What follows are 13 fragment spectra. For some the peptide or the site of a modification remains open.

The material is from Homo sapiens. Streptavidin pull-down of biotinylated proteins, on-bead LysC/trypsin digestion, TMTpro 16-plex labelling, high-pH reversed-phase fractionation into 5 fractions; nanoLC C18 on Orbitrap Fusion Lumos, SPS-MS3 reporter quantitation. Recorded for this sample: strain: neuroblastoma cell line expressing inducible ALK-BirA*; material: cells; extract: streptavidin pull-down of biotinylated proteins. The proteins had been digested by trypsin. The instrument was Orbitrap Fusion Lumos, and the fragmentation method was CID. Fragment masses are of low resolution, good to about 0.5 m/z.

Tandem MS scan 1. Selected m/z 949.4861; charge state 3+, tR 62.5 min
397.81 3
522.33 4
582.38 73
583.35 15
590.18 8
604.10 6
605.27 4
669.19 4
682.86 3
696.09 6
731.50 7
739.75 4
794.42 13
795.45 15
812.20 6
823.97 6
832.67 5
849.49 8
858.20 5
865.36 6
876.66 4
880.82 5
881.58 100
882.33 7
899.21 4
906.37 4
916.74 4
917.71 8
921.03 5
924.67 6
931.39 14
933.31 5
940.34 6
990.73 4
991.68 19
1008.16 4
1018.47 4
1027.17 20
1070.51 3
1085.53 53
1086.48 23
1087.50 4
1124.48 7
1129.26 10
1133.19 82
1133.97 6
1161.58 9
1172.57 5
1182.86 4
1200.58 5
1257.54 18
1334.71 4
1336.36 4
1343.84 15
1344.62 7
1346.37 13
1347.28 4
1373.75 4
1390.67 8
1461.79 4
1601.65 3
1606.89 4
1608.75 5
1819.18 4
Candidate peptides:
1. [TMTpro]-VADREPSFLAAQGN[Deamidated]GYAPDGPPGVR (high, 98%)
Modifications: a TMTpro tag on the N-terminus and deamidation on N14 | Bonds covered: 10 of 24 | Observed mass: 2845.436 Da
Matched peaks: 397.81: y8++, 582.38: y6, 583.35: y6 isotope, 590.18: b3, 696.09: b10++, 731.50: b11++, 794.42: y8, 795.45: b12++, 823.97: b13++, 865.36: y9, 881.58: b14++, 991.68: b16++, 1027.17: b17++, 1085.53: y11, 1086.48: y11 isotope, 1129.26: y22++, 1133.19: b19++, 1161.58: b20++, 1200.58: y12, 1257.54: y13, 1373.75: b10-NH3, 1390.67: b10, 1461.79: b11

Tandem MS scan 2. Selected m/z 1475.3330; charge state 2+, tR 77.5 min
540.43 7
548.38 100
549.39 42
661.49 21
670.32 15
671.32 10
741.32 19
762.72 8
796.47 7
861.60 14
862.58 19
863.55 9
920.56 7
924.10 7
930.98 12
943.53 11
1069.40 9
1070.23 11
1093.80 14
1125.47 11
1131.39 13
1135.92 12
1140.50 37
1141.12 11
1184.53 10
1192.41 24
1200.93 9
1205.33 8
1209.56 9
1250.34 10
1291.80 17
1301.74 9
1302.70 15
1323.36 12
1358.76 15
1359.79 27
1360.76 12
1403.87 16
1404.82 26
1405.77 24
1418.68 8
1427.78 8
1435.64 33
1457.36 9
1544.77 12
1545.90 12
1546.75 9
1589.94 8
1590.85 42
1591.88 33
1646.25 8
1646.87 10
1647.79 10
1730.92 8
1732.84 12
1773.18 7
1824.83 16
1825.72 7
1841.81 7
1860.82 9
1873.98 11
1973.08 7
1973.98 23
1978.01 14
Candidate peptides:
1. [TMTpro]-FSMPGFK[TMTpro]GEGPEVDVTLPK[TMTpro] picked at isotope +2 (high, 99%)
Modifications: a TMTpro tag on the N-terminus, a TMTpro tag on K7 and a TMTpro tag on K19 | Bonds covered: 9 of 18 | Observed mass: 2948.651 Da (M+2 peak)
Matched peaks: 548.38: y2, 549.39: y2 isotope, 661.49: y3, 670.32: b3, 796.47: a5, 861.60: y5, 943.53: a6, 1093.80: b15++, 1205.33: y17++, 1301.74: y9, 1358.76: y10, 1403.87: b7, 1544.77: y12, 1545.90: y12 isotope, 1589.94: b9, 1646.87: b10, 1647.79: b10 isotope

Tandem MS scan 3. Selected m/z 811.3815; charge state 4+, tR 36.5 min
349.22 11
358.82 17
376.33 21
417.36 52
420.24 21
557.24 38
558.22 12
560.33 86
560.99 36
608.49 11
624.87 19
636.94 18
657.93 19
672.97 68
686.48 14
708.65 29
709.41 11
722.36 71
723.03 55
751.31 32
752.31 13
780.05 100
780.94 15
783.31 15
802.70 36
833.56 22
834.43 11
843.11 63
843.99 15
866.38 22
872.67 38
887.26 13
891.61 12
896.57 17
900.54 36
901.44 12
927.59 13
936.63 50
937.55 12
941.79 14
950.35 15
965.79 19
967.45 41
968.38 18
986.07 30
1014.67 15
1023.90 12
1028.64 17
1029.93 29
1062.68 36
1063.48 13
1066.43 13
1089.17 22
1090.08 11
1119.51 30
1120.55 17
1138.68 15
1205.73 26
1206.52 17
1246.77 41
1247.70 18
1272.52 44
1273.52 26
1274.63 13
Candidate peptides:
1. [TMTpro]-RQEDGTQPQVN[Deamidated]GQQVGC[Methylthio]VTDGHHASSR (fairly high, 95%)
Modifications: a TMTpro tag on the N-terminus, deamidation on N11 and methylthio (MMTS) blocking on C17 | Bonds covered: 16 of 26 | Observed mass: 3241.497 Da
Matched peaks: 349.22: y3, 376.33: y7++, 417.36: b4++, 420.24: y4, 557.24: y5, 558.22: y5 isotope, 560.33: b7++, 636.94: y12++, 672.97: b9++, 686.48: y13++, 722.36: b10++, 751.31: y7, 752.31: y7 isotope, 780.05: b11++, 843.11: y16++, 866.38: y8, 872.67: b13++, 900.54: y17++, 927.59: b14-H2O++, 936.63: b14++, 950.35: y9-NH3 or y18++, 967.45: y9, 968.38: y9 isotope, 986.07: b15++, 1014.67: b16++, 1062.68: y20++, 1066.43: y10, 1089.17: b17++, 1119.51: b7, 1120.55: b7 isotope, 1138.68: b18++, 1205.73: y23++, 1246.77: b20++, 1272.52: y12, 1273.52: y12 isotope

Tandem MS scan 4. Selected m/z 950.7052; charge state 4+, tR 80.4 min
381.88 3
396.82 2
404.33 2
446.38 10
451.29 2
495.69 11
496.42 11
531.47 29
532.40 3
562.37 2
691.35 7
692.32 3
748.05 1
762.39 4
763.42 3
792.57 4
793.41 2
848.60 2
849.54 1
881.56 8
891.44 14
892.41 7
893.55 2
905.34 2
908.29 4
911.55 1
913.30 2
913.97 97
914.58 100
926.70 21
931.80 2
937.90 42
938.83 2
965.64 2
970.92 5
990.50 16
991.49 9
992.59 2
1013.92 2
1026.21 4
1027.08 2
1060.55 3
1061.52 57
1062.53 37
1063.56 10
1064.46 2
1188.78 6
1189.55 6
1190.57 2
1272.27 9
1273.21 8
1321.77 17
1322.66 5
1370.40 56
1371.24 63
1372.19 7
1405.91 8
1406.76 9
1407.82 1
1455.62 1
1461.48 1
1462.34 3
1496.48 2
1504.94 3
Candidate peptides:
1. [TMTpro]-VSAEAEVAPVS[Phospho]PEVTQEVVEEHC[Methylthio]ASPEDK[TMTpro] (medium, 75%)
2. [TMTpro]-VSAEAEVAPVSPEVTQEVVEEHC[Methylthio]AS[Phospho]PEDK[TMTpro] (very low, 15%)
Too few site-determining ions to place the modification firmly.
Observed mass: 3798.792 Da
Matched peaks (top candidate): 396.82: y4++, 446.38: b6++, 451.29: y1, 495.69: b7++, 531.47: b8++, 691.35: b4, 692.32: b4 isotope, 762.39: b5, 792.57: y4, 793.41: y4 isotope, 891.44: b6, 892.41: b6 isotope, 913.97: y21+++, 937.90: y23-H3PO4+++ or y22+++, 990.50: b7, 991.49: b7 isotope, 1026.21: y15++, 1061.52: b8, 1062.53: b8 isotope, 1188.78: y18++, 1272.27: y19++, 1321.77: y20++, 1370.40: y21++, 1405.91: y22++

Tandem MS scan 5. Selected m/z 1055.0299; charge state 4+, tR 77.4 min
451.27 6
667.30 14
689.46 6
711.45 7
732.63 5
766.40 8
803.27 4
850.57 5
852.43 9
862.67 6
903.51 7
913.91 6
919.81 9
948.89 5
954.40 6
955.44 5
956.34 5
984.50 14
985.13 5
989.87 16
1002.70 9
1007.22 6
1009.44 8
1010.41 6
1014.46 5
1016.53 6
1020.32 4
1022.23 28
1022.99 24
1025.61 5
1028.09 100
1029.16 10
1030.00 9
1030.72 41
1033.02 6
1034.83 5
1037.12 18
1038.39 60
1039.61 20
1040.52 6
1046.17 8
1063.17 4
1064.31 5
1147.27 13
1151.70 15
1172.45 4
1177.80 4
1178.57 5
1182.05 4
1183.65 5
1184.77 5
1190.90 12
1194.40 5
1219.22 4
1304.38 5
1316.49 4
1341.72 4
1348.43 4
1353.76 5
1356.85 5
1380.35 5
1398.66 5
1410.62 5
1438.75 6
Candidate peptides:
1. [TMTpro]-YQDEDTPPQEHIS[Phospho]PQITNEVIGPELVHVSEK[TMTpro] (low, 50%)
2. [TMTpro]-YQDEDT[Phospho]PPQEHISPQITNEVIGPELVHVSEK[TMTpro] (low, 45%)
Too few site-determining ions to place the modification firmly.
Observed mass: 4216.090 Da
Matched peaks (top candidate): 451.27: y1, 667.30: y3, 711.45: b3, 766.40: y4, 903.51: y5, 913.91: b13-H3PO4++, 989.87: y23+++ or y24-H3PO4+++, 1002.70: y6, 1022.23: y24+++ or y25-H3PO4+++, 1030.72: precursor-H3PO4++++, 1034.83: y16++, 1038.39: b6-H2O, 1147.27: y18++, 1151.70: b28-H3PO4+++ or b27+++, 1190.90: b18-H3PO4++, 1341.72: y9, 1353.76: b20++, 1398.66: y10

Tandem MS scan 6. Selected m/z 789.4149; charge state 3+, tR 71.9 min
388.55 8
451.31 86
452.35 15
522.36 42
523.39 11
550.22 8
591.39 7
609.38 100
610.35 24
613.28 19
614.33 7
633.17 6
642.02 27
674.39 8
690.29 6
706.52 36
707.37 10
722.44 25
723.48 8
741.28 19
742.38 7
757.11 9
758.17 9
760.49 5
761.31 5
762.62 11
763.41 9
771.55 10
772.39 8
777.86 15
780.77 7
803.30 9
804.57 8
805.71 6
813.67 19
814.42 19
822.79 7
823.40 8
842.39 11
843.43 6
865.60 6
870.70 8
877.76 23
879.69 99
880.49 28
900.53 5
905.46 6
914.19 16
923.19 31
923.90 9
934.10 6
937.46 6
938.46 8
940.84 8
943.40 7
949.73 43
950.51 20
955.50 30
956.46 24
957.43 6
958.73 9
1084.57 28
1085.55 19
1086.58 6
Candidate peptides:
1. LEQEIQTLESEESQISAK[TMTpro] (high, 99%)
Modifications: a TMTpro tag on K18 | Bonds covered: 10 of 17 | Observed mass: 2365.223 Da
Matched peaks: 451.31: y1, 452.35: y1 isotope, 522.36: y2, 523.39: y2 isotope, 591.39: y3-H2O, 609.38: y3, 610.35: y3 isotope, 613.28: b5, 614.33: b5 isotope, 642.02: y9++ or b11-H2O++, 706.52: y10++, 722.44: y4, 723.48: y4 isotope, 741.28: b6, 742.38: b6 isotope, 804.57: y12-H2O++, 813.67: y12++, 822.79: b14++, 842.39: b7, 843.43: b7 isotope, 877.76: y13++, 879.69: b15++, 923.19: b16++, 934.10: y14++, 938.46: b8-NH3, 949.73: b17-H2O++, 955.50: b8, 958.73: b17++, 1084.57: b9, 1085.55: b9 isotope

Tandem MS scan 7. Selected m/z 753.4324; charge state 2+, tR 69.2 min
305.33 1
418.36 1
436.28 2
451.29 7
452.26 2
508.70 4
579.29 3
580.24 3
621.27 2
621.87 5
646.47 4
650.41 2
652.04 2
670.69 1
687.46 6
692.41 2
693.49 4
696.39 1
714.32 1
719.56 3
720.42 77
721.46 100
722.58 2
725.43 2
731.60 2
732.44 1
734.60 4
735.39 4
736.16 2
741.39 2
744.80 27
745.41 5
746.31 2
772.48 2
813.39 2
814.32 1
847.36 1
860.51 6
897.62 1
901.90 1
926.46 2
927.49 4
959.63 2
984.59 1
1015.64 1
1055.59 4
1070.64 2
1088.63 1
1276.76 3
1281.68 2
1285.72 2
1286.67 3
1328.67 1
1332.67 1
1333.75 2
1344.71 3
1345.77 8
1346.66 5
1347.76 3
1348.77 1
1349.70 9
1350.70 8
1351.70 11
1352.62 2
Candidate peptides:
1. [TMTpro]-M[Oxidation]MMVLGAK[TMTpro] picked at isotope +1 (very low, 30%)
2. [TMTpro]-MMM[Oxidation]VLGAK[TMTpro] picked at isotope +1 (very low, 25%)
3. [TMTpro]-MM[Oxidation]MVLGAK[TMTpro] picked at isotope +1 (very low, 15%)
Too few site-determining ions to place the modification firmly.
Observed mass: 1504.850 Da (M+1 peak)
Matched peaks (top candidate): 451.29: y1, 579.29: y3, 692.41: y4, 744.80: precursor-NH3++, 813.39: b4, 814.32: b4 isotope

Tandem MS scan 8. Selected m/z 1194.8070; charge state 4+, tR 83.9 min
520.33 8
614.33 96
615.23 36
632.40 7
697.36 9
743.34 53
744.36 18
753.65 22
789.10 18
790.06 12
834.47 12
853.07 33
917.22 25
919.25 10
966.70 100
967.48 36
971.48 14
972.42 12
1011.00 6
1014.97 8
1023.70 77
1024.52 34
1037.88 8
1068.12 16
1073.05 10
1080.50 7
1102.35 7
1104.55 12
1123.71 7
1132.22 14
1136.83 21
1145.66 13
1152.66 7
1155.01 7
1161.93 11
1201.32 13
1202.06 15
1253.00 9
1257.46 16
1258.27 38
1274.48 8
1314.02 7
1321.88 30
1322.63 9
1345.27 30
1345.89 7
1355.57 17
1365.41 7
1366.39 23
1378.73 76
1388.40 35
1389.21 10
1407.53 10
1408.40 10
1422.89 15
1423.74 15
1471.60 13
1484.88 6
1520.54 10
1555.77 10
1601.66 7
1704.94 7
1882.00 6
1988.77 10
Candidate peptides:
1. [TMTpro]-SDASREELAELAQQVNPEEIQLGEDEDEDEMDLEPNEVR picked at isotope +1 (medium, 75%)
2. [TMTpro]-SDASREELAELAQQVN[Deamidated]PEEIQLGEDEDEDEMDLEPNEVR (very low, 5%)
3. [TMTpro]-SDASREELAELAQQVNPEEIQ[Deamidated]LGEDEDEDEMDLEPNEVR (very low, 5%)
Either deamidation, or the instrument picked a heavier isotope.
Observed mass: 4775.199 Da (M+1 peak)
Matched peaks (top candidate): 614.33: y5, 615.23: y5 isotope, 632.40: b9++, 743.34: y6, 744.36: y6 isotope, 753.65: b11++, 789.10: b12++, 853.07: b13++, 917.22: b14++, 966.70: b15++, 971.48: y8, 1011.00: y17++, 1023.70: b16++, 1102.35: y9, 1136.83: b18++, 1201.32: b19++, 1253.00: y21++, 1257.46: b20++, 1321.88: b21++, 1422.89: y24++, 1471.60: b24++, 1704.94: b13

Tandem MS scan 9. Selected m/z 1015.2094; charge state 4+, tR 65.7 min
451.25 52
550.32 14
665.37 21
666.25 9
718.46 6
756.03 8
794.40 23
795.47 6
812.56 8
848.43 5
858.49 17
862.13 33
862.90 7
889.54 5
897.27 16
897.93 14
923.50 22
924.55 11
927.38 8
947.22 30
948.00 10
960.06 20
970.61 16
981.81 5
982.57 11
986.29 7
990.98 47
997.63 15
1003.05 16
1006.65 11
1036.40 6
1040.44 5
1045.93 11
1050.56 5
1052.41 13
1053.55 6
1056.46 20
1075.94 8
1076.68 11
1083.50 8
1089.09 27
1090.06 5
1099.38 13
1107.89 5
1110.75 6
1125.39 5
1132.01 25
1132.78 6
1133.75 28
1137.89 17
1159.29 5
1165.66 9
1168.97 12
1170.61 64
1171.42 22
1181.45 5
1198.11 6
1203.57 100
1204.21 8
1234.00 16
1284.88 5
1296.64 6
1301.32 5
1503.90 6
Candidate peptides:
1. [TMTpro]-C[Methylthio]GSGPVHISGQHLVAVEEDAES[Phospho]EDEEEEDVK[TMTpro] (fairly high, 90%)
Modifications: a TMTpro tag on the N-terminus, methylthio (MMTS) blocking on C1, phosphorylation on S22 and a TMTpro tag on K31 | Bonds covered: 14 of 30 | Observed mass: 4056.808 Da
Matched peaks: 451.25: y1, 550.32: y2, 665.37: y3, 666.25: y3 isotope, 756.03: b12++ or b19+++, 794.40: y4, 795.47: y4 isotope, 812.56: b13++ or y11-H3PO4++, 862.13: b14++, 897.93: b15++, 923.50: y5, 924.55: y5 isotope, 947.22: b16++, 960.06: b24+++, 990.98: precursor-H3PO4++++, 1045.93: b26+++, 1052.41: y6, 1053.55: y6 isotope, 1075.94: b18++, 1083.50: y15++ or b8-H2O, 1089.09: b27+++, 1132.01: b28+++, 1133.75: b19++, 1181.45: y7, 1203.57: b30+++, 1234.00: b21++, 1296.64: y8

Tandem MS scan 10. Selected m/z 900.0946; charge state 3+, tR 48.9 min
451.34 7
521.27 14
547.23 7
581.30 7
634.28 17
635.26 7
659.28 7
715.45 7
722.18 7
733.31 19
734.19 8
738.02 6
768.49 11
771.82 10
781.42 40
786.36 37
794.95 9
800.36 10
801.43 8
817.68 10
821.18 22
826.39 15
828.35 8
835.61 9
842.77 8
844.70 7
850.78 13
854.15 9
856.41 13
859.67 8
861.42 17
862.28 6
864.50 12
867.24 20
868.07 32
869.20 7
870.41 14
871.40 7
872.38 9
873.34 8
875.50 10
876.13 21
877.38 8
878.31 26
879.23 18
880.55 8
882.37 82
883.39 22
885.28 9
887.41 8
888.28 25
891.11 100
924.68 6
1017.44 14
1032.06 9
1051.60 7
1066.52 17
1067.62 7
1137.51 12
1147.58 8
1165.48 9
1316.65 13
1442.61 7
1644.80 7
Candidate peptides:
1. [TMTpro]-QNEGQGVGEINMATSGN[Deamidated]GQGSTTR (medium, 80%)
2. [TMTpro]-QNEGQGVGEINMATSGNGQ[Deamidated]GSTTR (very low, 10%)
Too few site-determining ions to place the modification firmly.
Observed mass: 2697.262 Da
Matched peaks (top candidate): 521.27: y5, 547.23: b2, 659.28: b3-NH3, 715.45: b4-H2O, 733.31: b4, 734.19: b4 isotope, 781.42: b12++, 861.42: b5, 862.28: b5 isotope, 878.31: y9, 879.23: y9 isotope, 882.37: y18-H2O++ or y18-NH3++, 891.11: y18++, 1017.44: b7, 1066.52: y11, 1067.62: y11 isotope, 1137.51: y12, 1316.65: b10

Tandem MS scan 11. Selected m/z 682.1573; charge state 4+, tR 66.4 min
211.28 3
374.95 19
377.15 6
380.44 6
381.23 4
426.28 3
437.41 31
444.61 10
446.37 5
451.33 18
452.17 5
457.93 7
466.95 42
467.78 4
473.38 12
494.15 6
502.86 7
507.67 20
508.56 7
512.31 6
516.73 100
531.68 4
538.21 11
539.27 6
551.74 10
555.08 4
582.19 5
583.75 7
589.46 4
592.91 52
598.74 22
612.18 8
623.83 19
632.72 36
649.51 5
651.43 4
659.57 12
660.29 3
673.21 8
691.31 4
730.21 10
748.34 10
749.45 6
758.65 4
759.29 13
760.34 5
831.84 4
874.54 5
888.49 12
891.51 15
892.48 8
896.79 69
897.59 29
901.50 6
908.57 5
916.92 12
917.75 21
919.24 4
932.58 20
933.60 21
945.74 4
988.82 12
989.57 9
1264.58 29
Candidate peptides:
1. [TMTpro]-SGEISLPIK[TMTpro]EEPSPISK[TMTpro] picked at isotope +2 (high, 99%)
Modifications: a TMTpro tag on the N-terminus, a TMTpro tag on K9 and a TMTpro tag on K17 | Bonds covered: 8 of 16 | Observed mass: 2724.600 Da (M+2 peak)
Matched peaks: 374.95: y4++, 451.33: y1, 452.17: y1 isotope, 466.95: y6++, 538.21: y2, 551.74: b8++, 651.43: y3, 691.31: b4, 748.34: y4, 749.45: y4 isotope, 759.29: y15+++ or b9-NH3++, 891.51: b6, 892.48: b6 isotope, 896.79: b11++, 916.92: y11++, 932.58: y6, 988.82: b13++

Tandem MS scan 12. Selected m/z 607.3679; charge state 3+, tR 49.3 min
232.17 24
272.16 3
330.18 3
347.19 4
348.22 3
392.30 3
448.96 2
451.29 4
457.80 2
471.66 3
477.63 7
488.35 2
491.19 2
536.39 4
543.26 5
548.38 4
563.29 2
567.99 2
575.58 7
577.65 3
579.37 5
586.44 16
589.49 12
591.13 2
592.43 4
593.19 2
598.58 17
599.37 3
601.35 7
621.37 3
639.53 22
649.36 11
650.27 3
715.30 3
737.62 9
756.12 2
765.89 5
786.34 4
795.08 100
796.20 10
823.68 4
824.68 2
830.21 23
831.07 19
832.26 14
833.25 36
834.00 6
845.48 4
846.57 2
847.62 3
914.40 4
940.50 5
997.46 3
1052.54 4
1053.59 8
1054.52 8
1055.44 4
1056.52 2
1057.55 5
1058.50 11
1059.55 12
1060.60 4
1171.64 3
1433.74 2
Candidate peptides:
1. [TMTpro]-SSGIPVK[TMTpro]PVN[Deamidated]GR (high, 99%)
Modifications: a TMTpro tag on the N-terminus, a TMTpro tag on K7 and deamidation on N10 | Bonds covered: 8 of 11 | Observed mass: 1819.082 Da
Matched peaks: 232.17: y2, 272.16: y5++, 330.18: y3-NH3, 347.19: y3, 392.30: b1, 451.29: a2, 488.35: y6++, 536.39: b3, 543.26: y5, 586.44: y8++, 639.53: b7++, 649.36: b4, 650.27: b4 isotope, 737.62: b9++, 795.08: b10++, 823.68: b11++, 845.48: b6, 846.57: b6 isotope, 1171.64: y8

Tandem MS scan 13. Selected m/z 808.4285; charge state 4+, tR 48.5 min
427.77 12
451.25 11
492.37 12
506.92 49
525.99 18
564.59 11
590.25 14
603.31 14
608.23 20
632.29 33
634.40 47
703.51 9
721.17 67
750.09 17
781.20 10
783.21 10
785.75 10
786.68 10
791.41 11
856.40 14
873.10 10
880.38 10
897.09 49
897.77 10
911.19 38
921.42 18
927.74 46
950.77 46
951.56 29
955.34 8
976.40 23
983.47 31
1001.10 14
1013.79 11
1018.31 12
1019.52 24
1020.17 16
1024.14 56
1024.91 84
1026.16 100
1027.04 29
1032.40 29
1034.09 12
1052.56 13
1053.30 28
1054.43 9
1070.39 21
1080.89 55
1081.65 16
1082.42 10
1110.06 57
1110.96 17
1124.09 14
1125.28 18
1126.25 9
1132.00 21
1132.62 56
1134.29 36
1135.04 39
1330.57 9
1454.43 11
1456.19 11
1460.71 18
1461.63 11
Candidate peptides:
1. [TMTpro]-SESPC[Methylthio]ESPYPNEK[TMTpro]DK[TMTpro]EK[TMTpro] picked at isotope +1 (high, 98%)
Modifications: a TMTpro tag on the N-terminus, methylthio (MMTS) blocking on C5, a TMTpro tag on K13, a TMTpro tag on K15 and a TMTpro tag on K17 | Bonds covered: 8 of 16 | Observed mass: 3229.685 Da (M+1 peak)
Matched peaks: 451.25: y1, 506.92: y3++, 564.59: y4++, 590.25: b3-H2O, 608.23: b3, 634.40: y8+++, 721.17: y10+++, 750.09: y11+++, 950.77: y8++, 983.47: b6, 1032.40: y9++, 1070.39: b7, 1080.89: y10++, 1124.09: y11++, 1330.57: b9